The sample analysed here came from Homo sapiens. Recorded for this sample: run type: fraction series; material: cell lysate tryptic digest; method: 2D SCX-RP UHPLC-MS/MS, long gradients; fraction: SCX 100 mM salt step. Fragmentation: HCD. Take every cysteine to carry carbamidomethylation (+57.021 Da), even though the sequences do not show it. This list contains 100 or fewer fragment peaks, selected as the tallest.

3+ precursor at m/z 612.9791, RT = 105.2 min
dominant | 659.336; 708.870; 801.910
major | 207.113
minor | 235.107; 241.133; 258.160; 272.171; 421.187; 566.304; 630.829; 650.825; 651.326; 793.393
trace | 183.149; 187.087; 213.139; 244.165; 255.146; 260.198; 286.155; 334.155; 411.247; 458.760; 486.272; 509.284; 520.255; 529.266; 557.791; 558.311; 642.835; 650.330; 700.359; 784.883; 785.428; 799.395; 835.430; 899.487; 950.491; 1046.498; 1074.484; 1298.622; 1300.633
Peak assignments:
y2	272.171
y7^2+	458.760
y8^2+	509.284
y9^2+	566.304
y10^2+	630.829
y11^2+	659.336
y12^2+	708.870
y13^2+	801.910
b2	235.107
b3	421.187
b4	520.255
y2-17	255.146
y3-17	411.247
y4-17	558.311
y7-17	899.487
y9-17^2+	557.791
y11-17	1300.633
y11-18^2+	650.330
y11-17^2+	650.825
y12-17^2+	700.359
y13-17^2+	793.393
a2	207.113
WV-28 internal	258.160
WV internal	286.155
FW internal	334.155
y11-17^2+ isotope	651.326
Shortlist:
1. SFWVGENTNNLFRPR 99%
Modified residues: none
Elemental formula: C83H121N25O23
Calculated mass: 1835.9067 Da
Precursor error: +4.8 ppm
Intensity explained: 92%
From protein: G-protein coupled receptor-associated sorting protein 2 (GPRASP2, Q96D09)
Protein positions: 293-307
Species: Homo sapiens
Observed mass: 1835.915 Da
Residues whose order the peaks leave open: S1-F2, N9-R13, P14-R15